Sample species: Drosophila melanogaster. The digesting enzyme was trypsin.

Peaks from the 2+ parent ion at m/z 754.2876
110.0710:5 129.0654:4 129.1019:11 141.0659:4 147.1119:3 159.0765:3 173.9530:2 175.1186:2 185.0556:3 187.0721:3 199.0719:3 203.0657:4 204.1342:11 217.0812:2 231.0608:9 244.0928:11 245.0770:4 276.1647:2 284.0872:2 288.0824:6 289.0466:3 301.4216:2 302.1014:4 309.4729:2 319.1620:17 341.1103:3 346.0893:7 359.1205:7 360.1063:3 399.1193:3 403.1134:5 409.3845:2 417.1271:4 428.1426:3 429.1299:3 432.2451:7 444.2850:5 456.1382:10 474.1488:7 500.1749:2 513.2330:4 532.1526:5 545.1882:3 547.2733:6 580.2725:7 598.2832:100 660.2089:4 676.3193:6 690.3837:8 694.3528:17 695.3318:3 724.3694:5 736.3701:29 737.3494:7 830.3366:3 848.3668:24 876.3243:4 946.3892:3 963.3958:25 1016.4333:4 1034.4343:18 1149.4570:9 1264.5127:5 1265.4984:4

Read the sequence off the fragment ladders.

At charge 2+, a precursor m/z of 754.2876 gives a neutral mass of 1506.561 Da.

The y-ion series, read from the C-terminus, with a start of 19.018 (water plus a proton):
y1 147.1119: +128.0941 = K
y2 204.1342: +57.0223 = G
y3 319.1620: +115.0278 = D
y4 432.2451: +113.0831 = L/I
y5 547.2733: +115.0282 = D
y6 676.3193: +129.0460 = E
y8 848.3668: +172.0475 = a gap that may be D + G (this step gives no order)
y9 963.3958: +115.0290 = D
y10 1034.4343: +71.0385 = A
y11 1149.4570: +115.0227 = D
MH+ minus the last y ion: 358.11 = an unresolved gap

Take a proton (1.007) as the start and read the b series from the N-terminus:
b ion 129.0654: +128.0581 = a gap that may be Q, or A + G (this step gives no order)
b ion 244.0928: +115.0274 = D
b ion 359.1205: +115.0277 = D
b ion 474.1488: +115.0283 = D
b ion 545.1882: +71.0394 = A
b ion 660.2089: +115.0207 = D

Combined: [128.0581 Da]DDDAD[172.0475 Da]EDLDGK. These steps give only the mass of each gap. Leu and Ile weigh the same, so both are written L.

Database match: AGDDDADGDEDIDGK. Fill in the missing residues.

The gap of 128.0581 is AG, calculated 128.059.
The gap of 172.0475 is GD, calculated 172.048.
Total: 1506.559 Da calculated, 1506.561 Da from the precursor.

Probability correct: 0.99
Assigned peaks:
147.1119	y1
204.1342	y2
319.1620	y3
432.2451	y4
547.2733	y5
676.3193	y6
848.3668	y8
963.3958	y9
1034.4343	y10
1149.4570	y11
129.0654	b2
244.0928	b3
359.1205	b4
474.1488	b5
545.1882	b6
660.2089	b7
129.1019	y1-H2O
1016.4333	y10-H2O
341.1103	b4-H2O
456.1382	b5-H2O
288.0824	int. GDD
302.1014	int. DDA
346.0893	int. DDD
360.1063	int. DED
403.1134	int. GDDD
417.1271	int. DDDA